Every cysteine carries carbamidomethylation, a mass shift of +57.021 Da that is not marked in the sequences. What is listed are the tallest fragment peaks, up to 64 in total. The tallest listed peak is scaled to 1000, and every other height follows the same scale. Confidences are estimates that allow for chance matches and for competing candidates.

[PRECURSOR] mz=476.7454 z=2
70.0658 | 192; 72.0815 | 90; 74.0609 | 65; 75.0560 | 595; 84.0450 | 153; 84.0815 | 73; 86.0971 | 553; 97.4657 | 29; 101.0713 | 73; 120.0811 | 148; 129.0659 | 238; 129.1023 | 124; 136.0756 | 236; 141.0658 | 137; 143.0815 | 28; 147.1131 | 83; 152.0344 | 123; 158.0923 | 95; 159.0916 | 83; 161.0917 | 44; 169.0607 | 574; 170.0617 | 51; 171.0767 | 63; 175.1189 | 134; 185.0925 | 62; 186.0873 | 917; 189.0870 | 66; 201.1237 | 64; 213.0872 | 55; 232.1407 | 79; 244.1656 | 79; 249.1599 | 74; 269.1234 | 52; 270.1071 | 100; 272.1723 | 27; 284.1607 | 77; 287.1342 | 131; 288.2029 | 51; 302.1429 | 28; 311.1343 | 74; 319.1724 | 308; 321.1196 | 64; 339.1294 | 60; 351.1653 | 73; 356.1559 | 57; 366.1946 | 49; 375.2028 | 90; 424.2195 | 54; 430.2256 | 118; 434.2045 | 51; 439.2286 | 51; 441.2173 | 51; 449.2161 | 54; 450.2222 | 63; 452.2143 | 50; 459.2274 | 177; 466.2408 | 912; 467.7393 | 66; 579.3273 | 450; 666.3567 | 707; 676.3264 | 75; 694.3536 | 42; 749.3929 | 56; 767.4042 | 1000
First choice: GQTSLFSGR
Estimated probability: 0.99
PTMs: none; Molecular formula: C40H65N13O14; Share of listed intensity explained: 67%; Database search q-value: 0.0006; Measured neutral mass: 951.476 Da; Residues the ladder does not order: G1-Q2
Marked peaks: 175.1189 y1 | 232.1407 y2 | 319.1724 y3 | 466.2408 y4 | 579.3273 y5 | 666.3567 y6 | 767.4042 y7 | 186.0873 b2 | 287.1342 b3 | 302.1429 y3-NH3 | 449.2161 y4-NH3 | 749.3929 y7-H2O | 375.2028 y7-H2O²⁺ | 439.2286 y8-H2O²⁺ | 169.0607 b2-NH3 | 269.1234 b3-H2O | 270.1071 b3-NH3 | 356.1559 b4-H2O | 158.0923 a2 | 467.7393 precursor-H2O²⁺ | 161.0917 internal-TS-CO | 171.0767 internal-TS-H2O | 189.0870 internal-TS | 201.1237 internal-SL | 74.0609 imm. T | 84.0450 imm. Q-NH3 | 86.0971 imm. L/I | 101.0713 imm. Q | 120.0811 imm. F

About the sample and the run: organism=Methylocystis hydrogenophila. Sample details: strain: SC2; material: cells. Protein digestion was performed with trypsin. The instrument in this experiment was Q Exactive.